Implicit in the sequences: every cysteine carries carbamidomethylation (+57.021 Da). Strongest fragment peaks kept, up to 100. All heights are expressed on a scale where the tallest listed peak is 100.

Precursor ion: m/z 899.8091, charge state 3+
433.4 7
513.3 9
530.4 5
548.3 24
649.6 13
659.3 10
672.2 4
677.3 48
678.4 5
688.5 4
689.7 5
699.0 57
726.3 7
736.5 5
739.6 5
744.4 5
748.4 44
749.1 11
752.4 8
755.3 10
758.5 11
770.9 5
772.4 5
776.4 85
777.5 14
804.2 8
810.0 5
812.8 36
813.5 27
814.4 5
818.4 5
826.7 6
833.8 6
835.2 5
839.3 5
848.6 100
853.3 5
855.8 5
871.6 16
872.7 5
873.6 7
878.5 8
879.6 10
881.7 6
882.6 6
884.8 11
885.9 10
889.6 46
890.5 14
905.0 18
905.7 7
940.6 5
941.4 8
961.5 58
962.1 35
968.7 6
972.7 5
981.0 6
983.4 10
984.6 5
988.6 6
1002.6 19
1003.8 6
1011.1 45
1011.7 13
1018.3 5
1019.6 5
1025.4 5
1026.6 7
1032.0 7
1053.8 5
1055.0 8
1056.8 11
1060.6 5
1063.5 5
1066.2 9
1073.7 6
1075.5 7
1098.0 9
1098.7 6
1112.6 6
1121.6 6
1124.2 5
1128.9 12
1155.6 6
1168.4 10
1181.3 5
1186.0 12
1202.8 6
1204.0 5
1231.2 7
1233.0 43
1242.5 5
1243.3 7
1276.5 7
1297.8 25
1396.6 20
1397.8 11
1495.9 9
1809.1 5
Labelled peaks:
m/z 433.4: y4
m/z 548.3: y5
m/z 649.6: b11 2+
m/z 659.3: y6-H2O
m/z 677.3: y6
m/z 678.4: y6 isotope
m/z 699.0: b12 2+
m/z 748.4: b13 2+
m/z 752.4: b7-NH3
m/z 758.5: y7-H2O
m/z 776.4: y7
m/z 777.5: y7 isotope
m/z 812.8: b14 2+
m/z 848.6: b15 2+
m/z 879.6: y16 2+
m/z 889.6: y8
m/z 890.5: y8 isotope
m/z 905.0: b16 2+
m/z 940.6: b8
m/z 961.5: b17 2+
m/z 1002.6: y9
m/z 1003.8: y9 isotope
m/z 1011.1: b18 2+
m/z 1073.7: y10
m/z 1233.0: b22 2+
m/z 1297.8: b11
m/z 1495.9: b13
m/z 1809.1: b16
Proposed peptides:
1. LDQILEGK(carb)LDEVVEALIVEDQASK (55%)
2. (carb)-LDQILEGKLDEVVEALIVEDQASK (25%)
Positional isomers that this scan does not fully resolve.
Observed mass: 2696.405 Da

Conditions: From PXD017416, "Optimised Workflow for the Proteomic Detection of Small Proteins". This sample is of Bacillus subtilis subsp. subtilis str. 168 origin. Enzyme used for proteolysis: trypsin. Fragmented using CID. Fragment m/z values are accurate only to about 0.5.